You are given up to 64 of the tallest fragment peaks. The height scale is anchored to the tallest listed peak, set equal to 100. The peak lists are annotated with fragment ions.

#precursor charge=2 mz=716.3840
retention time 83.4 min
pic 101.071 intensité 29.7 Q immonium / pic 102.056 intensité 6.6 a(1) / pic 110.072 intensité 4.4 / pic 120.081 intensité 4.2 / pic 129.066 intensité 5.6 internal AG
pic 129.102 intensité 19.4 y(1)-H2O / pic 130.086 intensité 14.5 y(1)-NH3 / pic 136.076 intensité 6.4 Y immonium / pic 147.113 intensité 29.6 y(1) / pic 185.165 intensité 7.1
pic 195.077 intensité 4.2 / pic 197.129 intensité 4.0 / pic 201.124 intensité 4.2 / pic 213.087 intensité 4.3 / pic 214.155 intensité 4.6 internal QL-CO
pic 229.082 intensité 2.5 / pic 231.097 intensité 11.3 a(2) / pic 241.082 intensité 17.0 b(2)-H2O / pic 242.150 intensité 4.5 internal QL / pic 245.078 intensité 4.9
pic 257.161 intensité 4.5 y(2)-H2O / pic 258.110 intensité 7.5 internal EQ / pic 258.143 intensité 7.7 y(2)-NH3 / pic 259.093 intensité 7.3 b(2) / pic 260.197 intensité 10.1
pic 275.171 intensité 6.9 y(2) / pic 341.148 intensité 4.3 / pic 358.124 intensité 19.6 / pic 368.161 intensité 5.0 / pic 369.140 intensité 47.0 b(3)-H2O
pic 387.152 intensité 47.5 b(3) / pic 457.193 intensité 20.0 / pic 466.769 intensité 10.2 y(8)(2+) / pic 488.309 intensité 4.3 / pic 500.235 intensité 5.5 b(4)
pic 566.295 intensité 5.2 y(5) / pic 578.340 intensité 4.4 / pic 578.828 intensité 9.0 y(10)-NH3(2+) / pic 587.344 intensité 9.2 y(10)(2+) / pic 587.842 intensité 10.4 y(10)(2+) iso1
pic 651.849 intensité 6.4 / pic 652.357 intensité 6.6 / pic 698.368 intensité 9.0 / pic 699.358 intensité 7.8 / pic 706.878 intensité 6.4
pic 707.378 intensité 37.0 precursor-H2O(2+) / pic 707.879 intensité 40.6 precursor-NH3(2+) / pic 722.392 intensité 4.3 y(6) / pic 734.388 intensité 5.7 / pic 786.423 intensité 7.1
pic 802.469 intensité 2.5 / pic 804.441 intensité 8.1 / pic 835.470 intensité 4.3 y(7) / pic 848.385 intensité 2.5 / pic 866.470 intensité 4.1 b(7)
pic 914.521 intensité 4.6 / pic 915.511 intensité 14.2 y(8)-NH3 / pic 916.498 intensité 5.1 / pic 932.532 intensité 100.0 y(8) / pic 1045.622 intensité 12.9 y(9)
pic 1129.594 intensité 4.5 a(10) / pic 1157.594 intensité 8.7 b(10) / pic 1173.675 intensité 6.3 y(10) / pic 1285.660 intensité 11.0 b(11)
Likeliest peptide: EEQLPLRAGYQK
ID confidence: 0.99
Alternatives: none
PTMs: none | Molecular formula: C63H102N18O20 | Error: +1.2 ppm | Matched intensity: 76% | Bond coverage: 8 of 11 | Measured neutral mass: 1430.753 Da

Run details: The analysed material came from Homo sapiens. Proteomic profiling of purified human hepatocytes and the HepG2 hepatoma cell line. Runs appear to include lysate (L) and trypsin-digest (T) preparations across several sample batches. The sample: method: Q Exactive, LC-MS/MS. The protease here was trypsin. MS2 fragmentation method: HCD.